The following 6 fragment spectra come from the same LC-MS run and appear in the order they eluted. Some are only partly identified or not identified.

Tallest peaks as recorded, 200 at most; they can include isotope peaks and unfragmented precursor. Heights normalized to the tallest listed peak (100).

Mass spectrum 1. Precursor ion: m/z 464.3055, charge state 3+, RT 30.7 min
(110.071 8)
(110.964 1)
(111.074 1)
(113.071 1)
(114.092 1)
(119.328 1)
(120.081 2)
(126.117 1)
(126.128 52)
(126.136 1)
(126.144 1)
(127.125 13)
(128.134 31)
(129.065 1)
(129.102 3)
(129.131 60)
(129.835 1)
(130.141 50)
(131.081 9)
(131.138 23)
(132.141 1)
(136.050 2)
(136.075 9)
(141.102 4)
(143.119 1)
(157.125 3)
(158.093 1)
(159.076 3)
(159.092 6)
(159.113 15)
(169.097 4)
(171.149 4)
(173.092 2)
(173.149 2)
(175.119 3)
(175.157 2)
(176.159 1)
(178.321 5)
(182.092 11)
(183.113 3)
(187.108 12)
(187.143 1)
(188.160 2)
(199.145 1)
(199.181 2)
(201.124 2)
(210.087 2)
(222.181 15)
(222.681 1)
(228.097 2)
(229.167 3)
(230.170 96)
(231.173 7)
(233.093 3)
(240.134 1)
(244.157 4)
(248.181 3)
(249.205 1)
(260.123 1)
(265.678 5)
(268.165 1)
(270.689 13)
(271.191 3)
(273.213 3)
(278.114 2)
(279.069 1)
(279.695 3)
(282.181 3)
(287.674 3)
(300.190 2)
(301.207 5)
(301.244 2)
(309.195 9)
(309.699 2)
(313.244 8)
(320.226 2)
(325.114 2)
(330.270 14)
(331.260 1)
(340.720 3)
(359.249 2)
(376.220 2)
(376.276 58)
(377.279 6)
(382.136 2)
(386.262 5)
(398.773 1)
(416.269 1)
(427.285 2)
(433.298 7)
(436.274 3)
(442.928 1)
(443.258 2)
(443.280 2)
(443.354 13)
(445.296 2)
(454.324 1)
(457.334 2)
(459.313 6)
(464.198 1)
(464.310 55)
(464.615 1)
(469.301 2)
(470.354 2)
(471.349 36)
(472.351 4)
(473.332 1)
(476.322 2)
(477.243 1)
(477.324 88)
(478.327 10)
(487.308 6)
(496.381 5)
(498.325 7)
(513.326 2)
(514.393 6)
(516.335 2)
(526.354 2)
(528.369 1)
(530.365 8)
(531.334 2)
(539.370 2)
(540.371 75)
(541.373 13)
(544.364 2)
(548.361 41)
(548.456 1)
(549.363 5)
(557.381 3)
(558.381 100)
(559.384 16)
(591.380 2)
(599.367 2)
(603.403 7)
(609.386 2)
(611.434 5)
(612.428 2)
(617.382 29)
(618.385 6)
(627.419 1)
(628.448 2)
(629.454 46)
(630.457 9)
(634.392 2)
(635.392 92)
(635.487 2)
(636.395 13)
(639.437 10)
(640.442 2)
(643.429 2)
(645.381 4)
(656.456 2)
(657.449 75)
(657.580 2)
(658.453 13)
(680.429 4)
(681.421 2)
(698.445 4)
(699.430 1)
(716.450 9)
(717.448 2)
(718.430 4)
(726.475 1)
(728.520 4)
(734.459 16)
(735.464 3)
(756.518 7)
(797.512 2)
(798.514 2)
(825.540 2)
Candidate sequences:
1) K(tmt)ISVVSATK(tmt)	probable
Elemental formula: C57[13C]8H117N13[15N]2O17
Error: -1.0 ppm
From protein: Apoptotic chromatin condensation inducer in the nucleus (ACIN1, Q9UKV3)
Position in protein: 823-831
Annotated peaks:
126.117 → reporter ion
126.128 → reporter ion
126.136 → reporter ion
127.125 → reporter ion
128.134 → reporter ion
129.131 → reporter ion
130.141 → reporter ion
131.081 → internal SA-CO
131.138 → reporter ion
132.141 → reporter ion isotope
159.076 → internal SA
159.113 → internal SV-CO
169.097 → internal SV-H2O
171.149 → internal VV-CO
173.092 → internal AT
183.113 → internal IS-H2O
187.108 → internal SV
199.145 → internal VV
201.124 → internal IS
230.170 → intact tag
231.173 → intact tag isotope
260.123 → internal SAT
265.678 → y3-H2O++
270.689 → b3-H2O++
271.191 → b3-H2O++ isotope
279.695 → b3++
282.181 → internal ISV-H2O
300.190 → internal ISV
309.195 → y4-H2O++
309.699 → y4-H2O++ isotope
320.226 → b4-H2O++
330.270 → a1
359.249 → y1-NH3
376.276 → y1
377.279 → y1 isotope
443.354 → a2
454.324 → b2-NH3
459.313 → y2-H2O
471.349 → b2
472.351 → b2 isotope
477.324 → y2
478.327 → y2 isotope
531.334 → y3-NH3
540.371 → b3-H2O
541.373 → b3-H2O isotope
548.361 → y3
549.363 → y3 isotope
558.381 → b3
559.384 → b3 isotope
617.382 → y4-H2O
618.385 → y4-H2O isotope
629.454 → a4
630.457 → a4 isotope
635.392 → y4
636.395 → y4 isotope
639.437 → b4-H2O
640.442 → b4-H2O isotope
657.449 → b4
658.453 → b4 isotope
716.450 → y5-H2O
717.448 → y5-H2O isotope
728.520 → a5
734.459 → y5
735.464 → y5 isotope
756.518 → b5
825.540 → b6-H2O

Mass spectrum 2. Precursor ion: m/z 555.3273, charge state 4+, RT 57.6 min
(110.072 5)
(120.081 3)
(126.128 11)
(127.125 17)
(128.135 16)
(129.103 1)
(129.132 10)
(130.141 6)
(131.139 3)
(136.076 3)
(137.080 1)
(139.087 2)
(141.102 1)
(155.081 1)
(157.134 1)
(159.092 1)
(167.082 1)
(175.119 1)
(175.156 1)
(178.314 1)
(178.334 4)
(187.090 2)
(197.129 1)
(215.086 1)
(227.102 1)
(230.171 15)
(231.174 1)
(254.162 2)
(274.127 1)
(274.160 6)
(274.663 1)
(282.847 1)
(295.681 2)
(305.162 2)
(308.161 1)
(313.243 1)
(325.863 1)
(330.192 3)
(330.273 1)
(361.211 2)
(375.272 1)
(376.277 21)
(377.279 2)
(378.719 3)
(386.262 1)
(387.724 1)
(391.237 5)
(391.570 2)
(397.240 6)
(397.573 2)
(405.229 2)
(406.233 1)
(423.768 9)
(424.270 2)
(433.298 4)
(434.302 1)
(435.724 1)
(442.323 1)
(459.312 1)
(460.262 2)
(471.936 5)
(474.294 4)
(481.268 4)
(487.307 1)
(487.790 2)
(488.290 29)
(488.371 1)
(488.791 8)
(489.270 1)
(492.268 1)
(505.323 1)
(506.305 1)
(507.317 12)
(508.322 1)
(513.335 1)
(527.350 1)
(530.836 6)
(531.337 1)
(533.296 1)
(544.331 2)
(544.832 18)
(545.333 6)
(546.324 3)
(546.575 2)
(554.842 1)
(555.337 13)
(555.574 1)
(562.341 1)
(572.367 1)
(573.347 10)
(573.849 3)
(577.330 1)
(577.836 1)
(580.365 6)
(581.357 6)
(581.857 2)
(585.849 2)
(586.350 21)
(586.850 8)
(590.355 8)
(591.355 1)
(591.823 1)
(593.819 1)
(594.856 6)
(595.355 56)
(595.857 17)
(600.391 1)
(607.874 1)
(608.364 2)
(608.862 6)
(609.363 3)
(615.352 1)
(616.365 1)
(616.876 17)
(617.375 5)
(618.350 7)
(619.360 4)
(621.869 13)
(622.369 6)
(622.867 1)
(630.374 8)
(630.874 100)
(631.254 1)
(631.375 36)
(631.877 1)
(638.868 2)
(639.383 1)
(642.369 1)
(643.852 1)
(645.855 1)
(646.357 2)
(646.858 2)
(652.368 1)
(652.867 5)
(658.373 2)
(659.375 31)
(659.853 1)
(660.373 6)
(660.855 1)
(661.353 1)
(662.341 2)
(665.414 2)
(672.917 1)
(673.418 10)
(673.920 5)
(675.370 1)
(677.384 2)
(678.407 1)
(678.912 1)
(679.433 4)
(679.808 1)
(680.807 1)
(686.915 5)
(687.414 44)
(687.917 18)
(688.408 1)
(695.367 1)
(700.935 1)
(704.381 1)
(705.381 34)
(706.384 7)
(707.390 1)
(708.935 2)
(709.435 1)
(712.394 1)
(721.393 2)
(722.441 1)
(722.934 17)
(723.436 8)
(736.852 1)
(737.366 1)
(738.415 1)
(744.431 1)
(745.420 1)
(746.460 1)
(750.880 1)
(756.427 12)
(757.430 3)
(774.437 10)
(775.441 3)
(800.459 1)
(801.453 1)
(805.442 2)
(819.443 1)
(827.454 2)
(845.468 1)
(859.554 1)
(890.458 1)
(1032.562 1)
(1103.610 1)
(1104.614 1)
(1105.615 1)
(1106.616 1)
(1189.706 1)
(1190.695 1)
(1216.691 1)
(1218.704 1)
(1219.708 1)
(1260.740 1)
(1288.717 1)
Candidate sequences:
1) (tmt)-MQK(tmt)EITALAPST(-h2o)MK(tmt)	uncertain
2) (tmt)-MQK(tmt)EITALAPS(-h2o)TMK(tmt)	outside chance
Same sequence; the site is what is uncertain.
Annotated peaks under the best match:
126.128 → reporter ion
127.125 → reporter ion
128.135 → reporter ion
129.132 → reporter ion
130.141 → reporter ion
131.139 → reporter ion
187.090 → internal T(-h2o)M-CO
215.086 → internal T(-h2o)M
230.171 → intact tag
231.174 → intact tag isotope
254.162 → y2++
295.681 → y3++
330.192 → y4-H2O++
361.211 → b1
376.277 → y1
377.279 → y1 isotope
378.719 → y5-H2O++
387.724 → y5++
423.768 → b3++
424.270 → b3++ isotope
459.312 → internal K(tmt)E-CO
487.307 → internal K(tmt)E
488.290 → b4++
488.791 → b4++ isotope
489.270 → b2
507.317 → y2
508.322 → y2 isotope
544.832 → b5++
545.333 → b5++ isotope
586.350 → b6-H2O++
586.850 → b6-H2O++ isotope
590.355 → y3
591.355 → y3 isotope
595.355 → b6++
595.857 → b6++ isotope
600.391 → internal K(tmt)EI
621.869 → b7-H2O++
622.369 → b7-H2O++ isotope
622.867 → b7-H2O++ 2nd isotope
630.874 → b7++
631.375 → b7++ isotope
631.877 → b7++ 2nd isotope
659.375 → y4-H2O
660.373 → y4-H2O isotope
677.384 → y4
678.407 → b8-H2O++
678.912 → b8-H2O++ isotope
687.414 → b8++
687.917 → b8++ isotope
722.934 → b9++
723.436 → b9++ isotope
756.427 → y5-H2O
757.430 → y5-H2O isotope
774.437 → y5
775.441 → y5 isotope
1189.706 → b6
1260.740 → b7

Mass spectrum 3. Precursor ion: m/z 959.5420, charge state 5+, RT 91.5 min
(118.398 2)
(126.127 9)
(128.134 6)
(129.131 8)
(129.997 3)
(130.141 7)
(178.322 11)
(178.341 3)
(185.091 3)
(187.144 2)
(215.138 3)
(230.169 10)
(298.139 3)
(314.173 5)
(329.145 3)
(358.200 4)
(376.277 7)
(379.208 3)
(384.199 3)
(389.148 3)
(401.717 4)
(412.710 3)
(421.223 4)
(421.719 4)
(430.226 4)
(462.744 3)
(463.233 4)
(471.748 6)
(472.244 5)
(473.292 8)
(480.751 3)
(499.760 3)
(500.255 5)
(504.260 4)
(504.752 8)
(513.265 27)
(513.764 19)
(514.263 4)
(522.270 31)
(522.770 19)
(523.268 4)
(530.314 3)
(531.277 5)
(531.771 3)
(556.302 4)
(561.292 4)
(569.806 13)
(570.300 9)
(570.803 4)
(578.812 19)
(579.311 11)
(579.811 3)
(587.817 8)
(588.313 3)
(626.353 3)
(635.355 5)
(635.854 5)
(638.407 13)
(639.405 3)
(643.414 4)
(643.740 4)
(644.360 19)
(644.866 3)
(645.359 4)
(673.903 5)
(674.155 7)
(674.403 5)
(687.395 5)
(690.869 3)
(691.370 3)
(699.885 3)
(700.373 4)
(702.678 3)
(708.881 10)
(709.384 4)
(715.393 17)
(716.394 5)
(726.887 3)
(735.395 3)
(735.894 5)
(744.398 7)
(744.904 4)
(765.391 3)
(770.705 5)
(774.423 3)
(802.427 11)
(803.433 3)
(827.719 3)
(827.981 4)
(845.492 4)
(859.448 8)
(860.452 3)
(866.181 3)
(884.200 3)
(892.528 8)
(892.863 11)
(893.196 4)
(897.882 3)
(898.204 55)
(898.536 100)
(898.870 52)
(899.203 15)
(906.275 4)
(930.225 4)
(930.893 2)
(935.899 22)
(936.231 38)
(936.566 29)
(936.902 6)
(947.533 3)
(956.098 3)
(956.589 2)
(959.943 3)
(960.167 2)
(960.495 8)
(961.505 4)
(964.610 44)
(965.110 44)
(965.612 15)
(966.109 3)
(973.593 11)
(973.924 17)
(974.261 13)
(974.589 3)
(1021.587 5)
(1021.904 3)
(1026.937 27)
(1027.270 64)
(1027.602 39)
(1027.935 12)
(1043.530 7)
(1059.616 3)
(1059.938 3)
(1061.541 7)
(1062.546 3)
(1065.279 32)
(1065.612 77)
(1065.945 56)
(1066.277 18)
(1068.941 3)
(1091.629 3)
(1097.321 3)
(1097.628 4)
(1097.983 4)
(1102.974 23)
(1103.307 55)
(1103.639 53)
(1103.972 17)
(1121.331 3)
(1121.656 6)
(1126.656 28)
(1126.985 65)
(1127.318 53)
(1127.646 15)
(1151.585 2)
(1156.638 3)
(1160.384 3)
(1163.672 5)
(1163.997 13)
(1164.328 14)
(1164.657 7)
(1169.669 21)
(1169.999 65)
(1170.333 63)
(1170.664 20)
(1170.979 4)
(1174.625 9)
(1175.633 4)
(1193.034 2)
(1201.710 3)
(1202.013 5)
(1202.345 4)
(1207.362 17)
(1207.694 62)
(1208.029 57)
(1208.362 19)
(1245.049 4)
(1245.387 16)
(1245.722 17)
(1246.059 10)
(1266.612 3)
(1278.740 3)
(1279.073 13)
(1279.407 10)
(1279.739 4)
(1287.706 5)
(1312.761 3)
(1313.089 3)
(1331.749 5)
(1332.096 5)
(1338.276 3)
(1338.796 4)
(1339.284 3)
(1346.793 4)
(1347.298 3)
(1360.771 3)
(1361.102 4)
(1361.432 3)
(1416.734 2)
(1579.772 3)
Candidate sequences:
1) K(tmt)DGNASGTTLLEALDC(cam)ILPPTRPTDK(tmt)PLRLPLQDVYK(tmt)	probable
2) (tmt)-KDGNASGTTLLEALDC(cam)ILPPTRPTDK(tmt)PLRLPLQDVYK(tmt)	outside chance
Same sequence; the site is what is uncertain.
Elemental formula: C205[13C]12H361N52[15N]3O63S
Error: -0.7 ppm
Annotated peaks under the best match:
126.127 → reporter ion
128.134 → reporter ion
129.131 → reporter ion
130.141 → reporter ion
187.144 → internal TL-CO
215.138 → internal TL
230.169 → intact tag
314.173 → b4-NH3++
358.200 → b5++
376.277 → y1
389.148 → internal LDC(cam)
401.717 → b6++
421.223 → b7-H2O++
421.719 → b7-NH3++
430.226 → b7++
471.748 → b8-H2O++
472.244 → b8-NH3++
473.292 → b2
480.751 → b8++
522.270 → b9-H2O++
522.770 → b9-H2O++ isotope
523.268 → b9-H2O++ 2nd isotope
530.314 → b3
531.277 → b9++
578.812 → b10-H2O++
579.311 → b10-H2O++ isotope
579.811 → b10-H2O++ 2nd isotope
587.817 → b10++
626.353 → b4-H2O
635.355 → b11-H2O++
635.854 → b11-H2O++ isotope
638.407 → y3
639.405 → y3 isotope
643.414 → y12+++
644.360 → b4
645.359 → b4 isotope
687.395 → a5
700.373 → b12-NH3++
708.881 → b12++
709.384 → b12++ isotope
715.393 → b5
716.394 → b5 isotope
735.395 → b13-H2O++
735.894 → b13-NH3++
744.398 → b13++
744.904 → b13++ isotope
802.427 → b6
803.433 → b6 isotope
859.448 → b7
860.452 → b7 isotope
898.204 → y19+++
898.536 → y19+++ isotope
898.870 → y19+++ 2nd isotope
899.203 → y19+++ 3rd isotope
935.899 → y20+++
936.231 → y20+++ isotope
936.566 → y20+++ 2nd isotope
936.902 → y20+++ 3rd isotope
956.098 → y12-NH3++
964.610 → y12++
965.110 → y12++ isotope
965.612 → y12++ 2nd isotope
966.109 → y12++ 3rd isotope
973.593 → y21+++
973.924 → y21+++ isotope
974.261 → y21+++ 2nd isotope
974.589 → y21+++ 3rd isotope
1026.937 → y22+++
1027.270 → y22+++ isotope
1027.602 → y22+++ 2nd isotope
1027.935 → y22+++ 3rd isotope
1043.530 → b9-H2O
1061.541 → b9
1062.546 → b9 isotope
1065.279 → y23+++
1065.612 → y23+++ isotope
1065.945 → y23+++ 2nd isotope
1066.277 → y23+++ 3rd isotope
1091.629 → y7
1102.974 → y24+++
1103.307 → y24+++ isotope
1103.639 → y24+++ 2nd isotope
1103.972 → y24+++ 3rd isotope
1126.656 → y25+++
1126.985 → y25+++ isotope
1127.318 → y25+++ 2nd isotope
1127.646 → y25+++ 3rd isotope
1169.669 → y26+++
1169.999 → y26+++ isotope
1170.333 → y26+++ 2nd isotope
1170.664 → y26+++ 3rd isotope
1174.625 → b10
1175.633 → b10 isotope
1207.362 → y27+++
1207.694 → y27+++ isotope
1208.029 → y27+++ 2nd isotope
1208.362 → y27+++ 3rd isotope
1245.049 → y28+++
1245.387 → y28+++ isotope
1245.722 → y28+++ 2nd isotope
1246.059 → y28+++ 3rd isotope
1278.740 → y29+++
1279.073 → y29+++ isotope
1279.407 → y29+++ 2nd isotope
1279.739 → y29+++ 3rd isotope
1287.706 → b11
1338.276 → y19-NH3++
1346.793 → y19++
1347.298 → y19++ isotope

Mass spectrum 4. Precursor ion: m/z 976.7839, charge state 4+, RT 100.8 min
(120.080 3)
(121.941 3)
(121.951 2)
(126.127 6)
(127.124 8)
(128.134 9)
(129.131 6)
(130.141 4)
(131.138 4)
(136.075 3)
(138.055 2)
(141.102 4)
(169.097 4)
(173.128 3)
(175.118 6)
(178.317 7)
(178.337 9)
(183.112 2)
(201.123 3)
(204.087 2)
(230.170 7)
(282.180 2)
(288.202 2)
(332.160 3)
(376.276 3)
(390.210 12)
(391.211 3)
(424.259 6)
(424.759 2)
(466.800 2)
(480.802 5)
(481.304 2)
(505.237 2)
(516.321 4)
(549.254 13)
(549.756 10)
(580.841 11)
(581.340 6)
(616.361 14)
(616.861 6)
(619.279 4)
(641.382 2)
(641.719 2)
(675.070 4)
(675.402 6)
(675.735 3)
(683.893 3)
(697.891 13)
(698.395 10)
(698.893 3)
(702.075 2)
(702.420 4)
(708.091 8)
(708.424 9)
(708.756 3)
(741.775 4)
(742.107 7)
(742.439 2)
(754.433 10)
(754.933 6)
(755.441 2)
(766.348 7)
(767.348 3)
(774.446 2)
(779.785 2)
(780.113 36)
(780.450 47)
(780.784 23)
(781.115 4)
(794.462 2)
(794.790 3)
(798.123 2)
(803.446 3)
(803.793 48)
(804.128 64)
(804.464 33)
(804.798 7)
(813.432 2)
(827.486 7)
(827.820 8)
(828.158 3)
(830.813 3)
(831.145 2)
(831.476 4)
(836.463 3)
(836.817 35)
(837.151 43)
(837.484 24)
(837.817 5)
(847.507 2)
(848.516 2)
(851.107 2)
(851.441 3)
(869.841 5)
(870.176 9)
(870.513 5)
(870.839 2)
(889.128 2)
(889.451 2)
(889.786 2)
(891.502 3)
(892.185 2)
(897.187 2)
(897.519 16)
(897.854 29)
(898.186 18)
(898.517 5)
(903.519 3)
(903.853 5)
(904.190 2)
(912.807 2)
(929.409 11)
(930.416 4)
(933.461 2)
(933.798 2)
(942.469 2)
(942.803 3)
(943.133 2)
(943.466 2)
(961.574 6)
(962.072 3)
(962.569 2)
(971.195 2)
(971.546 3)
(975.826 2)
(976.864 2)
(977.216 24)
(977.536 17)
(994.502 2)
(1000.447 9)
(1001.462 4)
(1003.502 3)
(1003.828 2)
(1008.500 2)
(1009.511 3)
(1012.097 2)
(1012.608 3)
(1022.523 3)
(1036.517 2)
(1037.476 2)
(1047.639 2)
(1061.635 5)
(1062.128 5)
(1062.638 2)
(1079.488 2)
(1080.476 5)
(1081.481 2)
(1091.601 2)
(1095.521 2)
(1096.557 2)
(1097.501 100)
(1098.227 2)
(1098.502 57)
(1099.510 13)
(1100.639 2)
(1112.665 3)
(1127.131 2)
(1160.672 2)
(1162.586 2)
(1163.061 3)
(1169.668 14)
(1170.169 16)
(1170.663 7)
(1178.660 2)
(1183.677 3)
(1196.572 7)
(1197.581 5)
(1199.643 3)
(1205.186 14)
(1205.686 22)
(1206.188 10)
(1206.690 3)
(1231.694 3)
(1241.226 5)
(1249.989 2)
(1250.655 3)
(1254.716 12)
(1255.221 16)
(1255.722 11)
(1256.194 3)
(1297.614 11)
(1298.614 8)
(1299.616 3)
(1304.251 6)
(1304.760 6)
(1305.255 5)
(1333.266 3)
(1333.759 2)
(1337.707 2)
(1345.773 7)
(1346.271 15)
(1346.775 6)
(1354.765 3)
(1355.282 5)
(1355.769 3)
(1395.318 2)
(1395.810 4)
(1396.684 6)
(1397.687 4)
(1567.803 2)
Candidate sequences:
1) (tmt)-MK(tmt)EIAEAYLGK(tmt)TVTN(deam)AVVTVPAYFNDSQR	probable
Elemental formula: C167[13C]12H286N39[15N]3O52S
Error: +0.1 ppm
From protein: Heat shock cognate 71 kDa protein (HSPA8, P11142)
Position in protein: 127-155
Annotated peaks:
120.080 → immonium F
126.127 → reporter ion
127.124 → reporter ion
128.134 → reporter ion
129.131 → reporter ion
130.141 → reporter ion
131.138 → reporter ion
136.075 → immonium Y
141.102 → internal PA-CO
169.097 → internal PA
173.128 → internal TV-CO
175.118 → y1
183.112 → internal TV-H2O
201.123 → internal TV
230.170 → intact tag
332.160 → internal PAY
390.210 → y3
391.211 → y3 isotope
424.259 → b3++
424.759 → b3++ isotope
480.802 → b4++
481.304 → b4++ isotope
505.237 → y4
516.321 → b5++
549.254 → y9++
549.756 → y9++ isotope
580.841 → b6++
581.340 → b6++ isotope
616.361 → b7++
616.861 → b7++ isotope
619.279 → y5
641.382 → b11+++
641.719 → b11+++ isotope
675.070 → b12+++
675.402 → b12+++ isotope
675.735 → b12+++ 2nd isotope
697.891 → b8++
698.395 → b8++ isotope
698.893 → b8++ 2nd isotope
708.091 → b13+++
708.424 → b13+++ isotope
708.756 → b13+++ 2nd isotope
741.775 → b14+++
742.107 → b14+++ isotope
742.439 → b14+++ 2nd isotope
754.433 → b9++
754.933 → b9++ isotope
755.441 → b9++ 2nd isotope
766.348 → y6
767.348 → y6 isotope
780.113 → b15+++
780.450 → b15+++ isotope
780.784 → b15+++ 2nd isotope
781.115 → b15+++ 3rd isotope
803.793 → b16+++
804.128 → b16+++ isotope
804.464 → b16+++ 2nd isotope
804.798 → b16+++ 3rd isotope
836.817 → b17+++
837.151 → b17+++ isotope
837.484 → b17+++ 2nd isotope
837.817 → b17+++ 3rd isotope
847.507 → b3
848.516 → b3 isotope
869.841 → b18+++
870.176 → b18+++ isotope
870.513 → b18+++ 2nd isotope
870.839 → b18+++ 3rd isotope
903.519 → b19+++
903.853 → b19+++ isotope
904.190 → b19+++ 2nd isotope
929.409 → y7
930.416 → y7 isotope
961.574 → b11++
962.072 → b11++ isotope
962.569 → b11++ 2nd isotope
1000.447 → y8
1012.097 → b12++
1061.635 → b13++
1062.128 → b13++ isotope
1062.638 → b13++ 2nd isotope
1079.488 → y9-H2O
1080.476 → y9-NH3
1081.481 → y9-NH3 isotope
1097.501 → y9
1098.502 → y9 isotope
1099.510 → y9 2nd isotope
1160.672 → b6
1169.668 → b15++
1170.169 → b15++ isotope
1170.663 → b15++ 2nd isotope
1196.572 → y10
1197.581 → y10 isotope
1205.186 → b16++
1205.686 → b16++ isotope
1206.188 → b16++ 2nd isotope
1206.690 → b16++ 3rd isotope
1254.716 → b17++
1255.221 → b17++ isotope
1255.722 → b17++ 2nd isotope
1297.614 → y11
1298.614 → y11 isotope
1299.616 → y11 2nd isotope
1304.251 → b18++
1304.760 → b18++ isotope
1305.255 → b18++ 2nd isotope
1345.773 → b19-H2O++
1346.271 → b19-NH3++
1346.775 → b19-NH3++ isotope
1354.765 → b19++
1395.318 → b20-H2O++
1395.810 → b20-NH3++
1396.684 → y12
1397.687 → y12 isotope

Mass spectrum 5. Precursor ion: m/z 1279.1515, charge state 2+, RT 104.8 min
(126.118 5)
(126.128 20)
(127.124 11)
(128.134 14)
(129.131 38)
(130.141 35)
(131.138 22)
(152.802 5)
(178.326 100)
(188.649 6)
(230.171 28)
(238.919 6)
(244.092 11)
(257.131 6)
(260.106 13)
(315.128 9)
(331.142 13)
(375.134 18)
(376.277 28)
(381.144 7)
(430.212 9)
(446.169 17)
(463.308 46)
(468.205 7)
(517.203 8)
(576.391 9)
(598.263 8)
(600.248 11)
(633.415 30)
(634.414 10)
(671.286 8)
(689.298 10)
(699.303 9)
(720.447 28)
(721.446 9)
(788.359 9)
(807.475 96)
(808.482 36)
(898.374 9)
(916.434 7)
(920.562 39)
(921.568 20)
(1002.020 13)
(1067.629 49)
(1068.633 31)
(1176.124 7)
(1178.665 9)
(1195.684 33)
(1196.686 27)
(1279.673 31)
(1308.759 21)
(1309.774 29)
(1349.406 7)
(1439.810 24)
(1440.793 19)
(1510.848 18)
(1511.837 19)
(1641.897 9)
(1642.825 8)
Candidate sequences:
1) VAMQDATAQMAMLQFISSGLSK(tmt)	secure
Elemental formula: C107[13C]4H186N27[15N]O34S3
Error: -2.7 ppm
From protein: Aconitate hydratase, mitochondrial (ACO2, Q99798)
Position in protein: 96-117
Annotated peaks:
126.118 → reporter ion
126.128 → reporter ion
127.124 → reporter ion
128.134 → reporter ion
129.131 → reporter ion
130.141 → reporter ion
131.138 → reporter ion
230.171 → intact tag
244.092 → internal QD
260.106 → internal MQ
315.128 → internal QDA
331.142 → internal AMQ
375.134 → internal MQD
376.277 → y1
430.212 → b4
446.169 → internal AMQD
463.308 → y2
576.391 → y3
598.263 → b6-H2O
633.415 → y4
634.414 → y4 isotope
699.303 → b7-H2O
720.447 → y5
721.446 → y5 isotope
788.359 → b8
807.475 → y6
808.482 → y6 isotope
920.562 → y7
921.568 → y7 isotope
1067.629 → y8
1068.633 → y8 isotope
1178.665 → y9-NH3
1195.684 → y9
1196.686 → y9 isotope
1308.759 → y10
1439.810 → y11
1510.848 → y12
1641.897 → y13

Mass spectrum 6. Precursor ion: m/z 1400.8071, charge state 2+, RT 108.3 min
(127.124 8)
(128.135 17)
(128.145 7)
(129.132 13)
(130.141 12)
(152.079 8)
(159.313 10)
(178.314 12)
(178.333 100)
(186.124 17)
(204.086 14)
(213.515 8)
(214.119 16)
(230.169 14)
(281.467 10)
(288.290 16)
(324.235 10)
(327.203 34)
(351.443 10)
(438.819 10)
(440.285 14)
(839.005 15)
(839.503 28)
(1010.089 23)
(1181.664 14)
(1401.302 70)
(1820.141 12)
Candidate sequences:
1) NVLIVEDIIDTGK(tmt)TMQTLLSLVR	uncertain
Annotated peaks:
127.124 → reporter ion
128.135 → reporter ion
129.132 → reporter ion
130.141 → reporter ion
186.124 → a2
214.119 → b2
230.169 → intact tag
327.203 → b3
440.285 → b4
839.005 → y13++
839.503 → y13++ isotope

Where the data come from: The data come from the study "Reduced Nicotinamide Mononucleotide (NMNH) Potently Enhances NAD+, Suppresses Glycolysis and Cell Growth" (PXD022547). Organism(s): Homo sapiens. The sample: material: cultured cells. The peptides come from proteins digested with trypsin. Data were collected with HCD fragmentation on Orbitrap Fusion Lumos.